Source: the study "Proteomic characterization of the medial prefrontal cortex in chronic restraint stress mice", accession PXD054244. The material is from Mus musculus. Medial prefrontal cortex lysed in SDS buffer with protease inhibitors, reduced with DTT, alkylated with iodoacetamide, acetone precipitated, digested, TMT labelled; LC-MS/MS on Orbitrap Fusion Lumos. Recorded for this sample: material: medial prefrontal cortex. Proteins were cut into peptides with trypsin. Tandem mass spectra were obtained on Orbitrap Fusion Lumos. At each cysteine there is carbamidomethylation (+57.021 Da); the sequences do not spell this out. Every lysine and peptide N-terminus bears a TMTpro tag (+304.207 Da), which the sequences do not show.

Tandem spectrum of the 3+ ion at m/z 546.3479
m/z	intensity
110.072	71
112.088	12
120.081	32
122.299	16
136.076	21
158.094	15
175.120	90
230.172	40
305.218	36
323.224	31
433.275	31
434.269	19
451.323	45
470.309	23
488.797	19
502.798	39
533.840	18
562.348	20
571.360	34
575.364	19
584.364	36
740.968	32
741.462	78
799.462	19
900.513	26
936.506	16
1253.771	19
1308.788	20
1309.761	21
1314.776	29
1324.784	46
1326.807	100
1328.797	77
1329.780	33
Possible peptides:
1. KTVETPVVR, probability 99%
Precursor error: +3.0 ppm | Intensity explained: 25% | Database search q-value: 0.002 | Protein match: Damage-control phosphatase ARMT1 (Armt1, A6H630) | Taxon: Mus musculus | Observed mass: 1636.022 Da
Identified fragments: 112.088 R-NH3 immonium; 158.094 y1-NH3; 175.120 y1; 470.309 y4; 533.840 b4++; 571.360 y5; 575.364 b5-H2O++; 584.364 b5++; 799.462 y7; 900.513 y8